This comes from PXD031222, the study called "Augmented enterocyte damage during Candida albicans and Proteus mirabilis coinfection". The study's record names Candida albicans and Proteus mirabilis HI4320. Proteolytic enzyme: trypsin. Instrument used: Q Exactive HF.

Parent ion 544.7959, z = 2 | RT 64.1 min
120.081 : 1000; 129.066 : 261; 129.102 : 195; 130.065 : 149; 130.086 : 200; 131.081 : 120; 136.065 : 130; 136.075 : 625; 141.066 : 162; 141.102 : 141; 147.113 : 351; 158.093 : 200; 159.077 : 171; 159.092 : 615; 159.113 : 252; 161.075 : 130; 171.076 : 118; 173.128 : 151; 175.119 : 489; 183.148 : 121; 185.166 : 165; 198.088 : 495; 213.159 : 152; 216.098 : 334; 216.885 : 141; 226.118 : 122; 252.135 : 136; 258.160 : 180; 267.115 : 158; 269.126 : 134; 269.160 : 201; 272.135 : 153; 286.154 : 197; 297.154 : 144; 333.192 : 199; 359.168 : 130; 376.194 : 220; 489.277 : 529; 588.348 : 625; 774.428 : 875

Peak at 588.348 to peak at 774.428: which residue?
The spacing comes out at 186.080. That corresponds to tryptophan (W), residue mass 186.079.

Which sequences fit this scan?
#1 GASVWVLSNR [99%]

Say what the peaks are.
175.119: y1, 376.194: y3, 489.277: y4, 588.348: y5, 774.428: y6, 129.066: b2, 216.098: b3, 158.093: y1-NH3, 272.135: y2-NH3, 359.168: y3-NH3, 198.088: b3-H2O, 297.154: b4-H2O, 131.081: int. AS-CO, 141.066: int. AS-H2O, 159.077: int. AS, 185.166: int. VL-CO, 213.159: int. VL, 258.160: int. VW-CO, 286.154: int. VW, 159.092: imm(W)

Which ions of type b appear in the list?
b2 and b3.

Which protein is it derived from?
N-acetylmuramoyl-L-alanine amidase (amiB, B4F202, Proteus mirabilis), residues 266 to 275.

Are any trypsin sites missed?
None.